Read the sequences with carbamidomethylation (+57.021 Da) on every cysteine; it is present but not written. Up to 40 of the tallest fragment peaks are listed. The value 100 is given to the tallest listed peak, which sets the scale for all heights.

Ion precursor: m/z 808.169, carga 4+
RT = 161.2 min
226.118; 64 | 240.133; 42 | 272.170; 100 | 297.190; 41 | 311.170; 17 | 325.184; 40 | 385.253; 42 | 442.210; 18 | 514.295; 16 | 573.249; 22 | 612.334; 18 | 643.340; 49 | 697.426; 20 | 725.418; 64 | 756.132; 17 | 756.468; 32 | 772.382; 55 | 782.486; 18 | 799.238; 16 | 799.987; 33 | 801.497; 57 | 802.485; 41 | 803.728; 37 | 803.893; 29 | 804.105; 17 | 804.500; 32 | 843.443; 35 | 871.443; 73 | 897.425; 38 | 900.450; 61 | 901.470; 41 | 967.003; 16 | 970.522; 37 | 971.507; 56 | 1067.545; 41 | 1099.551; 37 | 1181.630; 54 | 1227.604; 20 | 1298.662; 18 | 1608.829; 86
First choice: IQDVGLVPMGGVMPGAVPAAAAQEVVEEEIPR
Match probability: 0.90
Formula: C141H233N37O45S2
Calculated mass: 3228.6523 Da
Intensity explained: 57%
Cleavages seen: 14 of 31
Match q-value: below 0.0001
Order not fixed by the main ion series: I1-V7, P8-G11, V12-M13, P14-V17, P18-A21, P31-R32
Explained peaks: y2 272.17 | y3 385.25 | y4 514.30 | y5 643.34 | y6 772.38 | y7 871.44 | y8 970.52 | y9 1099.55 | y10 1227.60 | y11 1298.66 | y15 1608.83 | y19 2+ 967.00 | b7 725.42 | b11 1067.55 | a7 697.43 | internal PGA 226.12 | internal PAA 240.13 | internal PAAA 311.17 | internal PGAV 325.18 | internal PMGGV 442.21 | internal PMGGVM 573.25

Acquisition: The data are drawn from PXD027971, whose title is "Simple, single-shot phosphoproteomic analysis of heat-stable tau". The study covers Macaca mulatta and Rattus norvegicus. Sample details: material: dorsolateral prefrontal cortex; time: 28.6 years of age; age group: aged; extract: heat-stable fraction, total lysate (unenriched). Proteins were cut into peptides with trypsin. MS/MS acquired on Q Exactive.